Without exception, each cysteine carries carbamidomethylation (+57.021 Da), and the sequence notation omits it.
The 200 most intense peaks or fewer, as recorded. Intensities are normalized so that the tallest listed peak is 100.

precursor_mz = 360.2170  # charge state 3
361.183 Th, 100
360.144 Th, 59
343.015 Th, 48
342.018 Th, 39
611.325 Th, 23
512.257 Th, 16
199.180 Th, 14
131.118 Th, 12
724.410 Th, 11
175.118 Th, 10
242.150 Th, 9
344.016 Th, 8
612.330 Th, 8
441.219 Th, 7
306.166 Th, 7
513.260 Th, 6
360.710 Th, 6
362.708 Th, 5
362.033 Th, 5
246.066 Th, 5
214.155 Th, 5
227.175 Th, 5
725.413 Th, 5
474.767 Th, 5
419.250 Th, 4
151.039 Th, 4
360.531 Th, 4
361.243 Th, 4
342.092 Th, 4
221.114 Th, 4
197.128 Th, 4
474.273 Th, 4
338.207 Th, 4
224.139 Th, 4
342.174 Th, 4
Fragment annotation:
175.118	y_1
199.180	II-CO internal
214.155	a_2
221.114	y_3^2
224.139	b_2-H2O
227.175	II internal
242.150	b_2
306.166	y_5^2
338.207	b_3-NH3
362.708	y_6^2
419.250	y_7^2
441.219	y_3
474.273	y_8-H2O^2
474.767	y_8-NH3^2
512.257	y_4
513.260	y_4 iso1
611.325	y_5
612.330	y_5 iso1
724.410	y_6
725.413	y_6 iso1
Leading candidate: LQIIVAHER, high
PTMs: none | Molecular formula: C48H83N15O13 | Calculated monoisotopic mass: 1077.6295 Da | Matched intensity: 34% | Bond coverage: 6 of 8 | Neutral mass: 1077.629 Da

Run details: The sample: material: biological traces on historical clothing; extract: SDS-PAGE single band, trypsin digest. enzyme=trypsin. Spectra were acquired on Orbitrap Astral.